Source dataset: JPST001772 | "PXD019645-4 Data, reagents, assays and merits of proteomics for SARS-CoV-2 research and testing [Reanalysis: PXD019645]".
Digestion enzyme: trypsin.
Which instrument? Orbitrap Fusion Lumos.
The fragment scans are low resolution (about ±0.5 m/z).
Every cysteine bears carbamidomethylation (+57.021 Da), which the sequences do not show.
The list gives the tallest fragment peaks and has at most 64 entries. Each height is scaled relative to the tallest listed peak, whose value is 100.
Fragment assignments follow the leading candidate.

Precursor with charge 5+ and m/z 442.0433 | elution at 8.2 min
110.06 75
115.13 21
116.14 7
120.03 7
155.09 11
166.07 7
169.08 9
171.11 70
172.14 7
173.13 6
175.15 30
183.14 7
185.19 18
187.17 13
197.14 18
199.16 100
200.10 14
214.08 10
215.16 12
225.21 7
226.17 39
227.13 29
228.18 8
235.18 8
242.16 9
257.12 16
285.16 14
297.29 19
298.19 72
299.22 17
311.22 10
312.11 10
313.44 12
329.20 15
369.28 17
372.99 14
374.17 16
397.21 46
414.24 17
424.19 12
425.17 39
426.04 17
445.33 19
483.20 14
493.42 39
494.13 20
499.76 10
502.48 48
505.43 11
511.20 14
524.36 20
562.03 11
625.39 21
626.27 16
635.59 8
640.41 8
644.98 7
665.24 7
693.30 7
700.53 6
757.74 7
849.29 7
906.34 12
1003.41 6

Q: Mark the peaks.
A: imm. H (110.06) | imm. F (120.03) | a2 (171.11) | y1 (175.15) | b2 (199.16) | b3 (298.19) | y2 (312.11) | a4 (369.28) | b4 (397.21) | y3 (425.17) | y9++ (502.48) | y13+++ (505.43) | y4 (524.36) | y5 (625.39) | b7 (693.30) | y9 (1003.41)

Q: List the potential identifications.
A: VVVVPQAPEFHPGSHTVLHR
Probability: 0.99

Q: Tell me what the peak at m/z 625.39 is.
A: m/z 625.39, ion y5, the last 5 residues (TVLHR), charge 1+.

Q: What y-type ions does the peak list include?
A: y1, y2, y3, y4, y5, y9 and y13.

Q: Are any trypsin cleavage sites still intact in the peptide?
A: None present.